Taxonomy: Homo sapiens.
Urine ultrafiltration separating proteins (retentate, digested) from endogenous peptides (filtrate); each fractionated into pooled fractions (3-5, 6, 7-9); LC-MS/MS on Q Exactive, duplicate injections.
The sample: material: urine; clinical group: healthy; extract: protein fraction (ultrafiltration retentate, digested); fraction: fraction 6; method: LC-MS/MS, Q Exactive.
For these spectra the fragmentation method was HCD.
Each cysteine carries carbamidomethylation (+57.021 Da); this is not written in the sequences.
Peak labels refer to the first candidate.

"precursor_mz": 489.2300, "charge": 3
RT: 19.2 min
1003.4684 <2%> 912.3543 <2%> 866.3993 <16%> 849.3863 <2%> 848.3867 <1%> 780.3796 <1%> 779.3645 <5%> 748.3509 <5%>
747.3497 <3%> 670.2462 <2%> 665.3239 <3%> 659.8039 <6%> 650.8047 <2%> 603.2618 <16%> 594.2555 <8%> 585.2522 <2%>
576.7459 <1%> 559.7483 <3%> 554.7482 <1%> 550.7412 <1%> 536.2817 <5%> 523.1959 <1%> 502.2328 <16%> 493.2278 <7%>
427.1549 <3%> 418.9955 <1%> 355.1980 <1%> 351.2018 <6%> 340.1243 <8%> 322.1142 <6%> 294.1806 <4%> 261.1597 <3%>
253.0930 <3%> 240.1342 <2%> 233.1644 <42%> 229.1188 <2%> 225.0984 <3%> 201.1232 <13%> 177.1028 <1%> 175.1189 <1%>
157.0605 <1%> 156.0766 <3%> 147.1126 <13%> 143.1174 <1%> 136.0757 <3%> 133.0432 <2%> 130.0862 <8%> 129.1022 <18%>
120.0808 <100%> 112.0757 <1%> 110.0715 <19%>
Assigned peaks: 110.0715 immonium H, 120.0808 immonium F, 129.1022 y1-18, 130.0862 y1-17, 147.1126 y1, 201.1232 int. IS, 225.0984 int. HS, 233.1644 a2, 240.1342 y4^2+, 253.0930 int. DH, 261.1597 b2, 294.1806 y2, 322.1142 int. SDH-18, 340.1243 int. SDH, 351.2018 y3, 427.1549 int. SDHS, 493.2278 y9-18^2+, 502.2328 y9^2+, 536.2817 y5, 550.7412 y10-18^2+, 559.7483 y10^2+, 594.2555 y11-18^2+, 603.2618 y11^2+, 650.8047 y12-18^2+, 659.8039 y12^2+, 665.3239 y6, 779.3645 y7, 848.3867 y8-18, 866.3993 y8
Shortlist: {"FISDHSNEGQGFK": "confident"}
Mods: none
Calculated mass: 1464.6634 Da
Error: +3.3 ppm
Intensity explained: 89%
Bond coverage: 12 of 12
Protein match: Cubilin (CUBN, O60494)
Residues: 2195-2207
Protein's organism: Homo sapiens